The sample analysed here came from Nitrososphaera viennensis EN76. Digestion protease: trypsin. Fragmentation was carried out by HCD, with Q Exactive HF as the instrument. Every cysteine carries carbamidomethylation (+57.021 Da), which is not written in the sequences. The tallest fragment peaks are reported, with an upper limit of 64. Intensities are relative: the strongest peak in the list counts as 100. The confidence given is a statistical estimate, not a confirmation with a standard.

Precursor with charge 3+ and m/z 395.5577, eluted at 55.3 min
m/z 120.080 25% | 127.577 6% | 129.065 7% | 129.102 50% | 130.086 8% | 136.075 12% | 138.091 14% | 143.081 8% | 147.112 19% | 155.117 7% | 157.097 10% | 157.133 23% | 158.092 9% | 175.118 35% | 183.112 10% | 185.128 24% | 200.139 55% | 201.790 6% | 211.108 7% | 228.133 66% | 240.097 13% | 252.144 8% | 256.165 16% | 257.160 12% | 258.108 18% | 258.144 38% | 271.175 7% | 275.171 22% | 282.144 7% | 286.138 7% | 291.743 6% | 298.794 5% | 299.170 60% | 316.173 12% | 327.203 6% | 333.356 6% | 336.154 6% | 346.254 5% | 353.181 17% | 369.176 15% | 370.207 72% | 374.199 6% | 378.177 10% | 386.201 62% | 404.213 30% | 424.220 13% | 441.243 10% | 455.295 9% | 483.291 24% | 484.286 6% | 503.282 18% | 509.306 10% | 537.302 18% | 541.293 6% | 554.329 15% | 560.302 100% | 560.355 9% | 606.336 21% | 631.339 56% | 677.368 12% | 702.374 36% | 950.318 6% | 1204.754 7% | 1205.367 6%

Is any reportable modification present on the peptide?
No.

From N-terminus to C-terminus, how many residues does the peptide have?
Peptide length = 12 residues.

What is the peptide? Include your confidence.
NLAAIAAGVEQK 99%

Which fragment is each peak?
int. AG = 129.065, y1-H2O = 129.102, y1-NH3 = 130.086, y2²⁺ = 138.091, int. AA = 143.081, y1 = 147.112, int. GV = 157.097, int. LA-CO = 157.133, int. LA = 185.128, a2 = 200.139, b2-NH3 = 211.108, b2 = 228.133, int. EQ-H2O = 240.097, y4²⁺ = 252.144, int. LAA = 256.165, y2-H2O = 257.160, int. EQ = 258.108, y2-NH3 = 258.144, a3 = 271.175, y2 = 275.171, b3-NH3 = 282.144, int. GVE = 286.138, b3 = 299.170, y6²⁺ = 316.173, int. AAIA = 327.203, b4-NH3 = 353.181, b4 = 370.207, y3-H2O = 386.201, y3 = 404.213, a5 = 455.295, b5 = 483.291, y4 = 503.282, b6-NH3 = 537.302, b6 = 554.329, y5 = 560.302, y6 = 631.339, y7 = 702.374

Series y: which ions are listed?
y1, y2, y3, y4, y5, y6 and y7.

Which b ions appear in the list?
b2, b3, b4, b5 and b6.

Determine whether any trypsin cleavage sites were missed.
None present.

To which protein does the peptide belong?
Archaeal A1A0-type ATP synthase, subunit C (atpC, A0A060HTY0), residues 326 to 337.